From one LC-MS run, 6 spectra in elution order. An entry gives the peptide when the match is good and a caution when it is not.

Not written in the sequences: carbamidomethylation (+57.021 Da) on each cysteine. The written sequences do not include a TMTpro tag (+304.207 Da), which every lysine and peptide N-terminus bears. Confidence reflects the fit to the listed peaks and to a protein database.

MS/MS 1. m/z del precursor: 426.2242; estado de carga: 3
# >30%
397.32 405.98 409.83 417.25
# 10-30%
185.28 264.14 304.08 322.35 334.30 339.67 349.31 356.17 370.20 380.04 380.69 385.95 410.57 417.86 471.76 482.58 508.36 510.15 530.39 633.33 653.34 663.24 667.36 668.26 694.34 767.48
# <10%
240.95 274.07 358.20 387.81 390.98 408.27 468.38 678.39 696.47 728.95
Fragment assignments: nothing assigned
Candidates: unassigned
Measured neutral mass: 1275.651 Da

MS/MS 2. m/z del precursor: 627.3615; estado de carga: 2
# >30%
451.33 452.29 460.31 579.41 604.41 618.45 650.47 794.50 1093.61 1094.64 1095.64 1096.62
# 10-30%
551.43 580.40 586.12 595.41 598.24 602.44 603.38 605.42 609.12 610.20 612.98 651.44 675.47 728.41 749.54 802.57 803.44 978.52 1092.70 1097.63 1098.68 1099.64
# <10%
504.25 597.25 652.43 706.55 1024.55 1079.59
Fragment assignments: 460.31 = y4; 802.57 = y7 +VQD; 551.43 = b2 +FV; 794.50 = b4 +QD; 1079.59 = b7 +ATI; 618.45 = prec-H2O²⁺
Candidates: {"FVQDATIR": 0.35}
Measured neutral mass: 1252.708 Da

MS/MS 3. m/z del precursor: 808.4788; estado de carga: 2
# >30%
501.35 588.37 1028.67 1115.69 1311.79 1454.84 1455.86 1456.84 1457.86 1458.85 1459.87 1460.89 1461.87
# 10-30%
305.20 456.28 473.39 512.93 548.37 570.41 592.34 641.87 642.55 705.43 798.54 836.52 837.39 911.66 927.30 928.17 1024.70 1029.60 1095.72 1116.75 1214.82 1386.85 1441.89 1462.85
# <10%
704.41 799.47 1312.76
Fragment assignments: nothing assigned
Candidates: no confident match
Measured neutral mass: 1614.943 Da

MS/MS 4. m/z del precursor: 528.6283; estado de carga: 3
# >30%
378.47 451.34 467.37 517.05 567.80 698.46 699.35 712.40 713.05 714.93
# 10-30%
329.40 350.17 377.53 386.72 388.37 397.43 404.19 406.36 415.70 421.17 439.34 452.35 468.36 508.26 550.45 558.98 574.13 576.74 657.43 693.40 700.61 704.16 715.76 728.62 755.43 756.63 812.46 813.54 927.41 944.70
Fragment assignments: nothing assigned
Candidates: unidentified
Measured neutral mass: 1582.863 Da

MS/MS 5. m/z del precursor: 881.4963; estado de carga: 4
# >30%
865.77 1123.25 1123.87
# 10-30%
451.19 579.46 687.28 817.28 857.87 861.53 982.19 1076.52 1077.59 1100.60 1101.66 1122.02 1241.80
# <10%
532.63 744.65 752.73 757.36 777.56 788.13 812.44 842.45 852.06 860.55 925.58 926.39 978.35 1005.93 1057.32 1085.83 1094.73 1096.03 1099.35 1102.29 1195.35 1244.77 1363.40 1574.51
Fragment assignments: nothing assigned
Candidates: no peptide assigned
Measured neutral mass: 3521.956 Da

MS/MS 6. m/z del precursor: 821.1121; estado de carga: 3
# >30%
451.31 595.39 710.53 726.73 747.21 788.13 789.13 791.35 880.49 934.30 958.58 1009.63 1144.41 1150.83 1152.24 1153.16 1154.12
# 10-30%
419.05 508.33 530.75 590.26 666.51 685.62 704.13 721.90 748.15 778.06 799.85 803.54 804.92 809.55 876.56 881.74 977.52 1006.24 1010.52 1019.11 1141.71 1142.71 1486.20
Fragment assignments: nothing assigned
Candidates: not identified
Measured neutral mass: 2460.314 Da

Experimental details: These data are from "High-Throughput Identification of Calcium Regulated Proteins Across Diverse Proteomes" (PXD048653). The sample derives from Homo sapiens. The enzyme used for digestion was trypsin. Instrument: Orbitrap Eclipse (fragmentation by CID). Fragment masses are of low resolution, good to about 0.5 m/z.